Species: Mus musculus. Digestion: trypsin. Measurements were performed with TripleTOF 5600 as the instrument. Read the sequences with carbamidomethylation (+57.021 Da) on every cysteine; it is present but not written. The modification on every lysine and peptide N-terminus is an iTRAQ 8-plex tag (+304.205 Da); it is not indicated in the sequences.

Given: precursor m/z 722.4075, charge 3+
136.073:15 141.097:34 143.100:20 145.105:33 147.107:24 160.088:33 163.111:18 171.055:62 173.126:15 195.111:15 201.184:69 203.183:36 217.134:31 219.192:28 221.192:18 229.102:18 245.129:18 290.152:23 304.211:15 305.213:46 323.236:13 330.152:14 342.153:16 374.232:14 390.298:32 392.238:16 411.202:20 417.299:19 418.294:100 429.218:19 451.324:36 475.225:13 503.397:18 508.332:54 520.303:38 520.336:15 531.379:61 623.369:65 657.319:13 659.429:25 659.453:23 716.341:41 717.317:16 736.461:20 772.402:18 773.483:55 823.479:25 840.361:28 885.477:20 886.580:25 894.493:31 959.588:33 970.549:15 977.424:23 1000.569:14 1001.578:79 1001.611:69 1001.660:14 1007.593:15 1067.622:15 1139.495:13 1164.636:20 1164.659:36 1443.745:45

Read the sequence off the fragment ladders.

For precursor m/z 722.4075 and charge 3+: neutral mass 2164.201 Da.

The y ladder begins at 19.018 (water plus a proton) and is read from the C-terminus:
y1 451.324: +432.306 = K(+304.21)
y2 508.332: +57.008 = G
y3 623.369: +115.037 = D
y4 736.461: +113.092 = L/I
y5 823.479: +87.018 = S
y6 970.549: +147.070 = F
y8 1164.659: +194.110 = perhaps P + P
From the last y ion to the whole peptide (MH+): 1000.55 = unidentified residues

b series | from N-terminus | start H+ (1.007):
b1 418.294: +417.287 = L/I with the terminal +304.21
b2 531.379: +113.085 = L/I
b3 659.429: +128.050 = Q
b4 773.483: +114.054 = N
b5 886.580: +113.097 = L/I

Joining the ladders at b 886.580 and y 1164.659: 114.98 = D

These singly charged ions give only part of the sequence: LLQNLD[194.110 Da]FSLDGK. Leu and Ile weigh the same, so both are written L.

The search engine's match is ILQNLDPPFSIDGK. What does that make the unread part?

194.110 Da is PP, whose residues add up to 194.106.
Calculated mass 2164.235 Da; observed 2164.201 Da.

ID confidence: 90%
Interpreted peaks: 418.294 b1; 1001.578 b6; 623.369 y3; 531.379 b2; 773.483 b4; 508.332 y2; 305.213 intact tag; 451.324 y1; 1164.659 y8; 390.298 a1; 659.429 b3; 823.479 y5; 886.580 b5; 736.461 y4; 1067.622 y7; 970.549 y6